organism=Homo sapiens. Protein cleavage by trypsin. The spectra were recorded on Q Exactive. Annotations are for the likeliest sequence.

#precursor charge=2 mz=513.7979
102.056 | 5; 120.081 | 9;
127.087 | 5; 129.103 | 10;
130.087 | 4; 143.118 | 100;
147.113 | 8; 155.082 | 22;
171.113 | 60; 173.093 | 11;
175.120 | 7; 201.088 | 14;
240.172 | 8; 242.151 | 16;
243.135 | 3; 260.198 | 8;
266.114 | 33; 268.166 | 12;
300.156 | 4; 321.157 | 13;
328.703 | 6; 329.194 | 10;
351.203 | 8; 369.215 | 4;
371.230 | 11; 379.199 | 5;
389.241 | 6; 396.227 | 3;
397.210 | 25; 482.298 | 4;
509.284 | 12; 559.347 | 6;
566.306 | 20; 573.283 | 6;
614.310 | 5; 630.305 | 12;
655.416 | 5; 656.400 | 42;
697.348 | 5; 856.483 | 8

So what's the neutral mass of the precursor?
The expression (m/z − 1.00728) × 2 evaluates to 1025.581 Da.

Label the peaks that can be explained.
143.118,a2
171.113,b2
656.400,y6
397.210,internal VAEP
155.082,internal PG
242.151,b3
201.088,internal AE
268.166,internal PGI
371.230,y3-H2O
173.093,internal AE-CO
129.103,y1-H2O
856.483,y8
260.198,y2
147.113,y1
389.241,y3
559.347,y5
328.703,y6 2+
102.056,immonium E
127.087,internal PG-CO
130.087,y1-NH3
300.156,internal VAE
243.135,internal IQ(deam)

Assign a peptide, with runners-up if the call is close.
AVAEPGIQ(deam)LK
Match confidence: 98%
Next best: nothing close

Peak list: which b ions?
b2 and b3.

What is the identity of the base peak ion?
Assignment for m/z 143.118: a2, i.e. the first 2 residues (AV), charge 1+, minus CO.